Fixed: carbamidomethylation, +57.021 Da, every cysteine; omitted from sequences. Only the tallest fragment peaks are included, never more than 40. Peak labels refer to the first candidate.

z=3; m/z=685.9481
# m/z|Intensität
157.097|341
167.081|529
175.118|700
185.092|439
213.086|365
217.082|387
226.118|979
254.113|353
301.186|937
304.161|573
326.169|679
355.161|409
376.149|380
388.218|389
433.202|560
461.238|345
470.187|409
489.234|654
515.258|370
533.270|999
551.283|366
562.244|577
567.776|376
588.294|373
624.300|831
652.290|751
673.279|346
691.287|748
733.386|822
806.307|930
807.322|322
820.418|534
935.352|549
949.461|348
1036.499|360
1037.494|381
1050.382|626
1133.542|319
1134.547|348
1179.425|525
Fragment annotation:
175.118: y1 +R
304.161: y2 +E
433.202: y3 +E
562.244: y4 +E
691.287: y5 +E
806.307: y6 +D
935.352: y7 +E
1050.382: y8 +D
1179.425: y9 +E
376.149: b3 +YPD
489.234: b4 +L
652.290: b5 +Y
673.279: y5-H2O
461.238: a4
624.300: a5
326.169: internal PDL
355.161: internal PQE
470.187: internal PQED
Shortlist:
- YPDLYPQEDEDEEEER 0.99
Formula: C87H122N20O38
Monoisotopic mass: 2054.8229 Da
Mass error: -0.2 ppm
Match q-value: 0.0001
Measured neutral mass: 2054.822 Da
Residues the ladder does not order: Y1-D3, P6-Q7

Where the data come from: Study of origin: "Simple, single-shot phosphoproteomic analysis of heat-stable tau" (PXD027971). Species in the dataset: Macaca mulatta and Rattus norvegicus. The sample: material: dorsolateral prefrontal cortex; time: 7 years of age; age group: young; extract: heat-stable fraction, TiO2 phosphopeptide enrichment. Protein digestion was performed with trypsin. MS instrument: Q Exactive.